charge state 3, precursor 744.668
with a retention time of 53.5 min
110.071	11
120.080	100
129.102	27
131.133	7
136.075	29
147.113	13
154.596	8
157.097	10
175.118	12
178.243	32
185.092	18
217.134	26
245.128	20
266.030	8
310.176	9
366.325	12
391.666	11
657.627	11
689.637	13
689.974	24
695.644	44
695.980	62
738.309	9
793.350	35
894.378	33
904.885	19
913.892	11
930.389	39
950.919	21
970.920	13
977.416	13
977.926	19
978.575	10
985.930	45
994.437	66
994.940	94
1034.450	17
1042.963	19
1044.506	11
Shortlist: {"FPSISDWIWSNQANAAQMK with a potassium ion in place of a proton (+37.956 Da); the site is not settled": "40%"}
Precursor neutral mass: 2230.982 Da
Peak identities:
| m/z | ion |
|---|---|
| 147.113 | y1 |
| 894.378 | y15^2+ |
| 950.919 | y16^2+ |
| 994.437 | y17^2+ |
| 1042.963 | y18^2+ |
| 695.644 | y18^3+ |
| 245.128 | b2 |
| 129.102 | y1-18 |
| 985.930 | y17-17^2+ |
| 1034.450 | y18-17^2+ |
| 217.134 | a2 |
| 120.080 | imm. F |
| 695.980 | y18^3+ isotope |
| 994.940 | y17^2+ isotope |

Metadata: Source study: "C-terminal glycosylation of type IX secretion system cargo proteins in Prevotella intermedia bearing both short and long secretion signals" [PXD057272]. Species sampled: Prevotella intermedia ATCC 25611 = DSM 20706. Sample conditions: strain: ATCC 25611; medium: brain-heart infusion and tryptic soy broth with hemin, vitamin K and cysteine; time: 24 h growth. The protein sample was treated with trypsin for digestion. The spectra were recorded on Orbitrap Fusion Lumos.